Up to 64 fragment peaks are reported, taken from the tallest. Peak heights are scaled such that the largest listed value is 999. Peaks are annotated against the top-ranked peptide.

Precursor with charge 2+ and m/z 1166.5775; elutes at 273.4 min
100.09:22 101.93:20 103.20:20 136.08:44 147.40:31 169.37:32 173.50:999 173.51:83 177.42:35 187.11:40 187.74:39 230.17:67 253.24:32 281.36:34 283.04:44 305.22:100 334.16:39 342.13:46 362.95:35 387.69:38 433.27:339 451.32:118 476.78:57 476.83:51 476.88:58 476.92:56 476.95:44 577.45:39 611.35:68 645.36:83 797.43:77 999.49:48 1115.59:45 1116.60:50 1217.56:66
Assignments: 451.32 y(1) +K[TMTpro], 611.35 y(2) +C[Carbamidomethyl], 797.43 y(3) +W, 999.49 y(5) +SD, 1217.56 y(7) +SM, 433.27 b(1) +[TMTpro]-Q, 645.36 b(3) +PD, 1115.59 b(7), 342.13 int(PDE), 305.22 cleaved tag, 1116.60 b(7) M+1
Best candidate: [TMTpro]-QPDELLDSMSDWC[Carbamidomethyl]K[TMTpro] - very strong
Modified residues: a TMTpro tag on the N-terminus, carbamidomethylation on C13 and a TMTpro tag on K14
Molecular formula: C88[13C]14H160N20[15N]4O33S2
Precursor error: +1.4 ppm
Matched intensity: 35%
Backbone bonds with an ion: 7 of 13
Protein's organism: Mus musculus
Precursor neutral mass: 2331.140 Da

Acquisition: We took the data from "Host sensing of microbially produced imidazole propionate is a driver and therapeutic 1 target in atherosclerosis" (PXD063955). Sample species: Mus musculus. Cleaved with trypsin. These are HCD spectra acquired on Orbitrap Fusion.